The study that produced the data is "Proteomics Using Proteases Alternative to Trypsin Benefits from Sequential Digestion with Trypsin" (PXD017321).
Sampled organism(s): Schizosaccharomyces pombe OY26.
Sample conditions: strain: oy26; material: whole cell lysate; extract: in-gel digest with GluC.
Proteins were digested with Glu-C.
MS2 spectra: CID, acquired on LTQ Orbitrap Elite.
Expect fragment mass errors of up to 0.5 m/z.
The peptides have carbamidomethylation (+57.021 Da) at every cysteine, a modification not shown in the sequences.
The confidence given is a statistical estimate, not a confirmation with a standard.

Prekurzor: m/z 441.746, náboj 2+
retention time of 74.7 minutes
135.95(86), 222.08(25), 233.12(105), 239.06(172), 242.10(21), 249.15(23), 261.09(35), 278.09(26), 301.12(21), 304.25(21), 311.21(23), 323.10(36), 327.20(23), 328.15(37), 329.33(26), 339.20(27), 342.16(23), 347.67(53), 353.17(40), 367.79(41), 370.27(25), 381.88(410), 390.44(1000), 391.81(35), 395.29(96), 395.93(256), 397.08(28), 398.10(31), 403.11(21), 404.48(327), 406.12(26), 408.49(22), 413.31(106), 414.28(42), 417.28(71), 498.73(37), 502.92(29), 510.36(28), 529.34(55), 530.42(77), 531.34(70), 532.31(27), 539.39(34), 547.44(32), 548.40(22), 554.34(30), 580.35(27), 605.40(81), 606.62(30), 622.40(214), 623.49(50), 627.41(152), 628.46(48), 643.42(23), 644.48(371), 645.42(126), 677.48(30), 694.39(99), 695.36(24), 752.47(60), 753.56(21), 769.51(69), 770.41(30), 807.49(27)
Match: LFRLNYG 0.95
Modified residues: none; Chemical formula: C42H63N11O10; Calculated mass: 881.4759 Da; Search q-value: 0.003; Specificity: one end was not made by the enzyme; Order not shown by the fragments: none
Assigned peaks: 135.95 immonium Y, 233.12 a2, 239.06 y2, 353.17 y3, 395.29 b6-H2O²⁺, 404.48 b6²⁺, 417.28 b3, 530.42 b4, 605.40 y5-NH3, 622.40 y5, 623.49 y5 13C, 627.41 b5-NH3, 628.46 b5-NH3 13C, 644.48 b5, 645.42 b5 13C, 752.47 y6-NH3, 753.56 y6-NH3 13C, 769.51 y6, 770.41 y6 13C, 807.49 b6